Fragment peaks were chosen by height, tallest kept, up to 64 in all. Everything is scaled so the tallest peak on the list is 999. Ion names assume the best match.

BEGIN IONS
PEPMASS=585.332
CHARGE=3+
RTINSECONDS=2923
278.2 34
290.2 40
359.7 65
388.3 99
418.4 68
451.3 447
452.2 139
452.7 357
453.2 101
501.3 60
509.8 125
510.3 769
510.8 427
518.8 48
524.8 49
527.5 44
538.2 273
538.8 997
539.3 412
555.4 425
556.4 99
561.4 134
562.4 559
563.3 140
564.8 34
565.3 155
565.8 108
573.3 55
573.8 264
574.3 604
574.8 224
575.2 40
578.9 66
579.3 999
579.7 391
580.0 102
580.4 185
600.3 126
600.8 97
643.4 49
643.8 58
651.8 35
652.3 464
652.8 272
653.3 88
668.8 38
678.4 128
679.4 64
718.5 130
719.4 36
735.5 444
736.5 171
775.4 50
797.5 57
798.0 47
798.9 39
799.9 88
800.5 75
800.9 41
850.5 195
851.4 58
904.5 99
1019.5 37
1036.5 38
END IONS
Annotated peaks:
- y1, 451.3
- y2, 579.3
- y2++, 290.2
- y3, 678.4
- y4, 735.5
- y5, 850.5
- y7, 1036.5
- y7++, 518.8
- y8++, 600.3
- y9++, 668.8
- b1, 418.4
- b2, 555.4
- b2++, 278.2
- b3, 718.5
- b3++, 359.7
- b4, 775.4
- b4++, 388.3
- b5, 904.5
- b5++, 452.7
- b6, 1019.5
- b6++, 510.3
- b7++, 538.8
- b9++, 652.3
- y2-H2O, 561.4
- y2-NH3, 562.4
- b6-H2O++, 501.3
- b9-H2O++, 643.4
- a2, 527.5
- y1 isotope, 452.2
- b2 isotope, 556.4
- y2-NH3 isotope, 563.3
- y3 isotope, 679.4
- b3 isotope, 719.4
- y4 isotope, 736.5
- y5 isotope, 851.4
Ranked matches: {"(tmtpro)-LHYGEN(deam)GVQK(tmtpro)": "very high, 98%"}
Molecular formula: C66[13C]14H126N16[15N]4O23; Calculated mass: 1752.9656 Da; Intensity explained: 63%; Cleavages seen: 9 of 9; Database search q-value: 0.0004; Precursor neutral mass: 1752.974 Da; Order not fixed by the main ion series: none

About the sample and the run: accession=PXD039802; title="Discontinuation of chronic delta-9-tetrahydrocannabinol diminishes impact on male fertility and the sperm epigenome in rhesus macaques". Sample species: Macaca mulatta. Sample details: run type: fraction series; material: seminal fluid; mixed conditions: pre-THC, moderate THC, heavy THC and post-discontinuation samples plus pooled reference. Protein digestion was performed with trypsin. Analysis was carried out on Orbitrap Fusion. The fragment scans are low resolution (about ±0.5 m/z).